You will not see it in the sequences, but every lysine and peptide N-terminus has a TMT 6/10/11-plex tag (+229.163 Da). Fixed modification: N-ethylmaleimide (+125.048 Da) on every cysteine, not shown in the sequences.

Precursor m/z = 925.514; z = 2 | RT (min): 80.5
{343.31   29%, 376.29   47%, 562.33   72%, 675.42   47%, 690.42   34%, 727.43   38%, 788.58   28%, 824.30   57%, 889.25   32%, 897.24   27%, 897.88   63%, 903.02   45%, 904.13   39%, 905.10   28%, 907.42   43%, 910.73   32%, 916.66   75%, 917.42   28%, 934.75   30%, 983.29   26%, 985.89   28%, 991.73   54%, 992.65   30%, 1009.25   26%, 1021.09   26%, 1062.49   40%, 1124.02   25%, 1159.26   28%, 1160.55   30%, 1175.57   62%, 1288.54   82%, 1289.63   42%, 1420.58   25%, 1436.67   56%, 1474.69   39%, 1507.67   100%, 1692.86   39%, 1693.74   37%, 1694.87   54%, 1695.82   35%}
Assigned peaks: 376.29 is y(1) +K, 562.33 is y(2) +W, 675.42 is y(3) +L, 788.58 is y(4) +L, 1160.55 is y(7) +NEE, 1289.63 is y(8) +E, 1420.58 is y(9) +M, 1507.67 is y(10) +S, 343.31 is b(1) +L, 690.42 is b(4) +SME, 1062.49 is b(7) +NEE, 1175.57 is b(8) +L, 1288.54 is b(9) +L, 1474.69 is b(10) +W, 916.66 is precursor-H2O++
Leading candidate: LSMENEELLWK, 0.99
Formula: C78[13C]8H138N16[15N]2O24S
Theoretical neutral mass: 1849.0061 Da
Cleavages seen: 8 of 10
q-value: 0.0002
Precursor neutral mass: 1849.013 Da

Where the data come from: The sample originates from Mus musculus. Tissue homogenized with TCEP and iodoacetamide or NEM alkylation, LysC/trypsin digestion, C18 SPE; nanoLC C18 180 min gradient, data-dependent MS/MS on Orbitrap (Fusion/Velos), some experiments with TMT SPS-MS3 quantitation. Protein digestion was performed with trypsin. Acquisition details: instrument LTQ Orbitrap Velos, fragmentation CID. MS2 resolution: low (0.5 m/z tolerance).